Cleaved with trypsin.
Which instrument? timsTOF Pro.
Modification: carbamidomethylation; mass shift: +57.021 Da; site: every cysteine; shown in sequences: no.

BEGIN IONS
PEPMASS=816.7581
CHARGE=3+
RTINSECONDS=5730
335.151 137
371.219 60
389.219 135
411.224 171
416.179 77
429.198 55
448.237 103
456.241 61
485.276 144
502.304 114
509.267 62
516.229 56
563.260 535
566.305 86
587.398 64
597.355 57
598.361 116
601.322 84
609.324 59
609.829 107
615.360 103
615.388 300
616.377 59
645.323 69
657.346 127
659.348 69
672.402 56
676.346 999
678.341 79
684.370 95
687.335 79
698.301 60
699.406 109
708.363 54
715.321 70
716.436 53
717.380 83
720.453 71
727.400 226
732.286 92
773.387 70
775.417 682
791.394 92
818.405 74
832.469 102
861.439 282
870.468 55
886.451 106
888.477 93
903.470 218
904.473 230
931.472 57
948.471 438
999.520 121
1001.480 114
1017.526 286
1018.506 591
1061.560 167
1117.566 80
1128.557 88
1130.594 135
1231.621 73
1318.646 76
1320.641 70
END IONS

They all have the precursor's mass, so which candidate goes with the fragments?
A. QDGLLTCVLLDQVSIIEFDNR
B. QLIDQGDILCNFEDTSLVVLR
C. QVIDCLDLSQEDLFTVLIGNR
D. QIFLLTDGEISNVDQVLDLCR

Result: D, QIFLLTDGEISNVDQVLDLCR. Matched b and y ions stand at 0 for A, 0 for B, 1 for C and 16 for D.

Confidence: 0.99
Marked peaks: y2+ 335.151, b3+ 389.219, internal-SNVD 416.179, y3+ 448.237, b4-NH3+ 485.276, b4+ 502.304, y4+ 563.260, b5-NH3+ 598.361, b5+ 615.388, y5+ 676.346, b6-NH3+ 699.406, b6+ 716.436, y6+ 775.417, b8-H2O+ 870.468, y7-NH3+ 886.451, b8+ 888.477, y7+ 903.470, y7+ isotope 904.473, b9-H2O+ 999.520, y8-NH3+ 1001.480, b9+ 1017.526, y8+ 1018.506, y9+ 1117.566, y10+ 1231.621, y11+ 1318.646